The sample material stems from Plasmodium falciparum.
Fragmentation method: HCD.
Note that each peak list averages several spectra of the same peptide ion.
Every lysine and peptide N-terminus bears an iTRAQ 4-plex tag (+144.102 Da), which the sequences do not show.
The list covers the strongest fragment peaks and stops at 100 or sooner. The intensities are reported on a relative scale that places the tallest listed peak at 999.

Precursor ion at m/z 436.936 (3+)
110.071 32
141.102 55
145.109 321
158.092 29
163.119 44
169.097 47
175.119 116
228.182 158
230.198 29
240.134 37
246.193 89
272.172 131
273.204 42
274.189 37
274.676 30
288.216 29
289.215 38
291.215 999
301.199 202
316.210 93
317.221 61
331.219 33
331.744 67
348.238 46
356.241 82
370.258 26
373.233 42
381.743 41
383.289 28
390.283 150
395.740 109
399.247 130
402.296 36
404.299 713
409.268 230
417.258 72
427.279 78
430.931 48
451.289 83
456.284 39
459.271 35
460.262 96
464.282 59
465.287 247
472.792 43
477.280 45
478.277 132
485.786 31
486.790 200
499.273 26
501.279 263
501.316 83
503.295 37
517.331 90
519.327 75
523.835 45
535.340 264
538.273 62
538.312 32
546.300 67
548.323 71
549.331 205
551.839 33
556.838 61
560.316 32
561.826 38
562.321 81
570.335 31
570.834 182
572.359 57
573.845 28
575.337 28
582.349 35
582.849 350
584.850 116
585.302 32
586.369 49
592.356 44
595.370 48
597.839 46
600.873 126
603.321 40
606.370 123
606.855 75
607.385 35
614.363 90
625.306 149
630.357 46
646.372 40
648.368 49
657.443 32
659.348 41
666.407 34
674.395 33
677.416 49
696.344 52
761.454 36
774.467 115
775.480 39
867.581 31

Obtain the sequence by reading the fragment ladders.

Precursor m/z = 436.936, charge = 3+, neutral mass = 1307.786 Da.

y ladder as read from the C-terminus, with water plus a proton (19.018) as the base:
y1 291.215: +272.197 = K(+144.10)
y2 390.283: +99.068 = V
y3 519.327: +129.044 = E
y4 648.368: +129.041 = E
y5 761.454: +113.086 = L/I
From the last y ion to the intact peptide (MH+): 547.34 = tentatively K(+144.10) + M, after taking off the terminal +144.10, order unknown

From these steps alone: {547.34}LEEVK. L = Leu or Ile.

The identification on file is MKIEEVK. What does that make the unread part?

Gap 547.34 -> [iTRAQ4plex]-MK[iTRAQ4plex] (547.340)
Total: 1307.785 Da calculated, 1307.786 Da from the precursor.

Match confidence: 0.99
Explained peaks:
intact tag	145.109
y1-H2O	273.204
y1-NH3	274.189
b2(2+)	274.676
y1	291.215
b3(2+)	331.219
y2	390.283
b4(2+)	395.740
parent-H2O(3+)	430.931
b5(2+)	460.262
b6-NH3(2+)	501.279
y3-H2O	501.316
y6(2+)	517.331
y3	519.327
y4-H2O	630.357
y4	648.368
y5	761.454